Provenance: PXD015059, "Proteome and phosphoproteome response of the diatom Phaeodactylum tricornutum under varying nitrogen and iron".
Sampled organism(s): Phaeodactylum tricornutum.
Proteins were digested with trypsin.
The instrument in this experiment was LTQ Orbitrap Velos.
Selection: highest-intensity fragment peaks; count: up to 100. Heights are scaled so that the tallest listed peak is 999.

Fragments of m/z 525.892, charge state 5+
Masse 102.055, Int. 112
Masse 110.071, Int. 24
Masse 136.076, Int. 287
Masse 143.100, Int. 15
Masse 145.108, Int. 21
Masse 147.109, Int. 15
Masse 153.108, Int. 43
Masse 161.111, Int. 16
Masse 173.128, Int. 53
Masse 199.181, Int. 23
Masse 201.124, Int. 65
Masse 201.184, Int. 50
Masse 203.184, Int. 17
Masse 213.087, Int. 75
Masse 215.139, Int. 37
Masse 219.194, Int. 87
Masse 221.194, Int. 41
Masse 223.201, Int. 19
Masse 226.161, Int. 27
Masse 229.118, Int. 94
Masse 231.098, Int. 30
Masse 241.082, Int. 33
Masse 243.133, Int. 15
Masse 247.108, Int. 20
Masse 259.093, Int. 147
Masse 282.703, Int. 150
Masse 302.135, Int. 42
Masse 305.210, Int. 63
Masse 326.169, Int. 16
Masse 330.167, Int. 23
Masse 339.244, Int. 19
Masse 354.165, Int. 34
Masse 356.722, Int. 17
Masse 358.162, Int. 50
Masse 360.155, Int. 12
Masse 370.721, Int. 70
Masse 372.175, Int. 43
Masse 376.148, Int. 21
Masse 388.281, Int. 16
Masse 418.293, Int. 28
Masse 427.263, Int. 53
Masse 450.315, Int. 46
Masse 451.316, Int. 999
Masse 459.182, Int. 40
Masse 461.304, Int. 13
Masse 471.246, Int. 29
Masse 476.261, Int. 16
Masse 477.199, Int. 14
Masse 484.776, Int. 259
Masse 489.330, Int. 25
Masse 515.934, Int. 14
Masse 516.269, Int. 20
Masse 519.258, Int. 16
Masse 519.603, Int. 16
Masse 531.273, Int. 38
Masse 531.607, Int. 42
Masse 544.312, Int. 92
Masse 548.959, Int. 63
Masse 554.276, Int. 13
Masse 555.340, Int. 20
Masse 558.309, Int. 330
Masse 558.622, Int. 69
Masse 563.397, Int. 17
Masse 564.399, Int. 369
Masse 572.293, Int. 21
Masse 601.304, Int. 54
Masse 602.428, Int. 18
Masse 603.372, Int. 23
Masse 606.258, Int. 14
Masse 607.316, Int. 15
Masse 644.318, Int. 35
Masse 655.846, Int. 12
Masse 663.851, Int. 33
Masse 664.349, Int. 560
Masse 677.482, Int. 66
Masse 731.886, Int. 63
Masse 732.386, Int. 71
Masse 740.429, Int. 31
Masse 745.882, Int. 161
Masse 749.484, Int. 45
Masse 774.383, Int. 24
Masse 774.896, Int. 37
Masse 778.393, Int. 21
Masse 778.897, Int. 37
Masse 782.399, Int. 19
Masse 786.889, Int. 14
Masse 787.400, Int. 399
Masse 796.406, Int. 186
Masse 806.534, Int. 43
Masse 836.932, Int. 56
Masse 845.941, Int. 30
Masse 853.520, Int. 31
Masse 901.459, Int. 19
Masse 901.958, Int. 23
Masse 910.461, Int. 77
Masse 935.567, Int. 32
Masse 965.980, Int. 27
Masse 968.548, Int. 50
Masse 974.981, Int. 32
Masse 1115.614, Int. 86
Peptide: (itraq8)-IANHIDFPDYTVEELLK(itraq8)
Assignment confidence: 0.99
Mods: an iTRAQ 8-plex tag on the N-terminus and an iTRAQ 8-plex tag on K17
Elemental formula: C107[13C]14H189N27[15N]2O35
Theoretical neutral mass: 2624.4311 Da
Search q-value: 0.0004
Organism: Phaeodactylum tricornutum
Precursor neutral mass: 2624.424 Da
Residues the ladder does not order: P8-D9
Ion assignments:
102.055,imm. E
110.071,imm. H
136.076,imm. Y
173.128,TV-CO internal
201.124,TV internal
213.087,PD internal
215.139,EL-CO internal
226.161,y1++
229.118,ID internal
231.098,EE-CO internal
241.082,EE-H2O internal
243.133,EL internal
259.093,EE internal
282.703,y2++
305.210,intact tag
330.167,TVE internal
339.244,y3++
354.165,EEL-H2O internal
358.162,VEE internal
360.155,DFP internal
370.721,b4++
372.175,EEL internal
376.148,PDY internal
418.293,b1
427.263,b5++
451.316,y1
471.246,VEEL internal
476.261,b6-NH3++
477.199,PDYT internal
484.776,b6++
489.330,b2
558.309,b7++
564.399,y2
603.372,b3
655.846,b9-NH3++
664.349,b9++
677.482,y3
740.429,b4
745.882,b10++
787.400,b11-H2O++
796.406,b11++
806.534,y4
836.932,b12-H2O++
845.941,b12++
853.520,b5
901.459,b13-H2O++
901.958,b13-NH3++
910.461,b13++
935.567,y5
965.980,b14-H2O++
968.548,b6
974.981,b14++
1115.614,b7